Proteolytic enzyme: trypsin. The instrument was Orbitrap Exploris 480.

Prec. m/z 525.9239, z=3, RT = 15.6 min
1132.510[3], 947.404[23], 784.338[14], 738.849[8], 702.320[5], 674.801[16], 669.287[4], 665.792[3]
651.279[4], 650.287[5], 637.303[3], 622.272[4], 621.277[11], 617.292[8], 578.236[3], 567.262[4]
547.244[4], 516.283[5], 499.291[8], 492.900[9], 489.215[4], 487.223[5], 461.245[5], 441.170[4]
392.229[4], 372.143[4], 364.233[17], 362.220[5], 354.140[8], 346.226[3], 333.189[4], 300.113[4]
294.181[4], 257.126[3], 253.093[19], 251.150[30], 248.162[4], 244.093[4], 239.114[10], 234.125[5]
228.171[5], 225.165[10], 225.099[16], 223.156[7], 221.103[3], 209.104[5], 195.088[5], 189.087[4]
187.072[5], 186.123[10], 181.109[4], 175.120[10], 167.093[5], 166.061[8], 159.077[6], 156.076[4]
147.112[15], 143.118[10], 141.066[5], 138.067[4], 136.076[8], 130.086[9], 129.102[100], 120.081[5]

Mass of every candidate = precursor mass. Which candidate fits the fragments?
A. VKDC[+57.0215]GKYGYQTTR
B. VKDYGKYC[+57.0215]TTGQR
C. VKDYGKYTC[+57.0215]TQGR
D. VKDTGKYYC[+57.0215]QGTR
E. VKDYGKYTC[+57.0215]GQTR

Option D.

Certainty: firm, 99%
Identified fragments: 947.40 = y7, 674.80 = y11^2, 784.34 = y6, 621.28 = y5, 175.12 = y1, 492.90 = y12^3, 617.29 = y10^2, 738.85 = y12^2, 136.08 = immonium Y, 461.25 = y4, 228.17 = b2, 333.19 = y3, 1132.51 = y9, 665.79 = y11-H2O^2